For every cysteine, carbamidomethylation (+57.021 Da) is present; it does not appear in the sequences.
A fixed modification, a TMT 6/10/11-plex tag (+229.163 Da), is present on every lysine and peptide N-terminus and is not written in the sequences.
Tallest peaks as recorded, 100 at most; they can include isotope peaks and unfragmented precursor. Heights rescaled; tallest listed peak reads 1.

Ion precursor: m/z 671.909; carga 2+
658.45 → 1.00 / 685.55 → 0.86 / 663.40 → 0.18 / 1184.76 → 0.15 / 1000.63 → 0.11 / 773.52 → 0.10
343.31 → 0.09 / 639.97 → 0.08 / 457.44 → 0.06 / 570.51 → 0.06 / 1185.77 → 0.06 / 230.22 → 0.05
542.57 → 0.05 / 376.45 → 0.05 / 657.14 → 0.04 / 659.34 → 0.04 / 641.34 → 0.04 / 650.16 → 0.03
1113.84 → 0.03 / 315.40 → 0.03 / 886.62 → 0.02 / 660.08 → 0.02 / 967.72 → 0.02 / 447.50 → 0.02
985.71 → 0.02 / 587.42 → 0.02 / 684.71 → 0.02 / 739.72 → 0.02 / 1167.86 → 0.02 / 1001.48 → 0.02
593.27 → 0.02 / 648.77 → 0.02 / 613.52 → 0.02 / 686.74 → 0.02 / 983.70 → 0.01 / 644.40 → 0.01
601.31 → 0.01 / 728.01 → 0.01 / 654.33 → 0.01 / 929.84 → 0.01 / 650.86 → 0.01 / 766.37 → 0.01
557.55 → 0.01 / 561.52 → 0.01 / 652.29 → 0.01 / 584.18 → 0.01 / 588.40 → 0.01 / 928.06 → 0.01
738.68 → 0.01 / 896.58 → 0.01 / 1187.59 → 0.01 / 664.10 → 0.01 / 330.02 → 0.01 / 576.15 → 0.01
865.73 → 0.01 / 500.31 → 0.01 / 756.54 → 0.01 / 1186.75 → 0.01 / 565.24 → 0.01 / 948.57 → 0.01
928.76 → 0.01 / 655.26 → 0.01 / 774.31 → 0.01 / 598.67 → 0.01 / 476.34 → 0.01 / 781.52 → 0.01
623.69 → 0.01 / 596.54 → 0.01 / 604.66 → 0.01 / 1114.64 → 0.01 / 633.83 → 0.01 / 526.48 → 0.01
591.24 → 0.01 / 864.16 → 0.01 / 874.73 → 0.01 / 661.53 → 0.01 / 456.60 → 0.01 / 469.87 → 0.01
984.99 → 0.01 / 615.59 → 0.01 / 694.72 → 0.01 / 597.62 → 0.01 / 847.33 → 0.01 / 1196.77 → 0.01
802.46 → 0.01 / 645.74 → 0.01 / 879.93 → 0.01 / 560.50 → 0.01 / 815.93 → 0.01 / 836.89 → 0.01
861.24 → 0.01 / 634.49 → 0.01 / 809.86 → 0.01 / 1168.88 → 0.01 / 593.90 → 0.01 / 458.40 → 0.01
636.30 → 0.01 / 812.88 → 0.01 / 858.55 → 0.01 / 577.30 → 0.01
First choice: INIDPNAK
Posterior probability: 99%
Chemical formula: C54[13C]8H105N13[15N]2O17
Explained intensity: 65%
Observed mass: 1341.803 Da
Termini: one end was not made by the enzyme
Stretches of unproven order: P5-N6
Fragment ions: y4 = 658.45, b4 = 685.55, y7 = 1000.63, y5 = 773.52, b1 = 343.31, b2 = 457.44, b3 = 570.51, a3 = 542.57, y1 = 376.45, y4 isotope = 659.34, a1 = 315.40, y6 = 886.62, b7 = 967.72, y2 = 447.50, y7 isotope = 1001.48, b4 isotope = 686.74, b2 isotope = 458.40

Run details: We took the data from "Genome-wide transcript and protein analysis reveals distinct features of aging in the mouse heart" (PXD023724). The sample was obtained from Mus musculus. Cross-sectional aging study of hearts from genetically diverse Diversity Outbred mice at 6, 12 and 18 months of age, combining transcriptome and TMT proteome data to find age-related changes and genetic loci modulating them. Ten mice of mixed age and sex were labelled per TMT 10-plex batch, and each batch was fractionated. Sample details: strain: Diversity Outbred; material: heart; mixed in run: 10 mice of ages 6, 12 and 18 months, both sexes. Proteins were proteolysed with trypsin. Spectra were acquired by CID fragmentation; the instrument was Orbitrap Fusion. Fragment m/z values are accurate only to about 0.5.